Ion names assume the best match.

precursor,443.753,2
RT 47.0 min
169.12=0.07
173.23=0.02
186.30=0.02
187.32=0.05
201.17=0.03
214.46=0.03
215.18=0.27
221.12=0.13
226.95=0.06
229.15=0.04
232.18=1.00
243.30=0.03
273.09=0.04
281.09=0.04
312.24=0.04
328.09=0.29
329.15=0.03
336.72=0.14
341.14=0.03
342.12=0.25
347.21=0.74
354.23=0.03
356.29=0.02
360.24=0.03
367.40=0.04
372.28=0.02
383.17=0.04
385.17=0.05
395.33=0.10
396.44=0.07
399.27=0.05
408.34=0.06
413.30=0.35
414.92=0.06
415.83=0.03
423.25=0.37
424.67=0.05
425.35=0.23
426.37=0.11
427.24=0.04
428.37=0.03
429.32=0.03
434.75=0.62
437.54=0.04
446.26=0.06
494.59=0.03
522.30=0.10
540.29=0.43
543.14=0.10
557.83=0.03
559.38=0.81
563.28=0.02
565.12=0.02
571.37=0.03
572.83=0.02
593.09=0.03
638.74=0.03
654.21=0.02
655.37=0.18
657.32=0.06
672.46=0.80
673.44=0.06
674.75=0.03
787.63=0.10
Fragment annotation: 215.18 is b2 | 232.18 is y2 | 328.09 is b3 | 336.72 is y6++ | 347.21 is y3 | 423.25 is b4-H2O | 434.75 is prec-H2O++ | 446.26 is y4 | 522.30 is b5-H2O | 540.29 is b5 | 559.38 is y5 | 655.37 is b6 | 672.46 is y6 | 673.44 is y6 13C | 787.63 is y7
Likeliest peptide: VDLLVDGR
Match confidence: high
Modifications: none
Formula: C38H67N11O13
Cleavages seen: 6 of 7
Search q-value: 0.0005
Order not shown by the fragments: G7-R8

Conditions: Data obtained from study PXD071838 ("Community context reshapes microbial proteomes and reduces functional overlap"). Proteolysis was carried out with trypsin. The method of fragmentation was CID. MS2 resolution: low (0.5 m/z tolerance).